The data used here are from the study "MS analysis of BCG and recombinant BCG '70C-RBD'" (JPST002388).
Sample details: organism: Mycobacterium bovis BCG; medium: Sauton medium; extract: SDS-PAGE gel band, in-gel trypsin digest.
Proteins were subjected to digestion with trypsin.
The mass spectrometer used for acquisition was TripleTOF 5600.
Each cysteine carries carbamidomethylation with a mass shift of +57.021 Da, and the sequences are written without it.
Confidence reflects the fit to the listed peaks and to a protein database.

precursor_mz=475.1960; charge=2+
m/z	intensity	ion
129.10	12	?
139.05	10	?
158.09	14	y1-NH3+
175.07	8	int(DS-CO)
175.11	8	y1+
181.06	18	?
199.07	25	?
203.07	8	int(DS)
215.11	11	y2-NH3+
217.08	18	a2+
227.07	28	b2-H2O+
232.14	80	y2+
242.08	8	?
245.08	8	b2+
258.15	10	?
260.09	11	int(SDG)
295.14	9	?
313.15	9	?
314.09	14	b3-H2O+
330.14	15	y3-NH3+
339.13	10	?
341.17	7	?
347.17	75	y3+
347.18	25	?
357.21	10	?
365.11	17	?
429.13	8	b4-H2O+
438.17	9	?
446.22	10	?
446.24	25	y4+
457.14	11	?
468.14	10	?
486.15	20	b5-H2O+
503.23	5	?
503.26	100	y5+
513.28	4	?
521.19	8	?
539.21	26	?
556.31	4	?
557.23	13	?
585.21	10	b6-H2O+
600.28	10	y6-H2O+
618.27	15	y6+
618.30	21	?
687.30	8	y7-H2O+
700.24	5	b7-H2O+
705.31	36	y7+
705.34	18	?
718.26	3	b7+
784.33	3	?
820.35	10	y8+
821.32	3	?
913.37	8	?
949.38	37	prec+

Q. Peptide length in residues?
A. 9 residues in total.

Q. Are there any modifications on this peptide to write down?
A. No modifications to list.

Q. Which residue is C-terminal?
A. R, arginine.

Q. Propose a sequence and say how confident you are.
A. EDSDGVDGR
Certainty: very strong, 99%
Alternative assignments: none close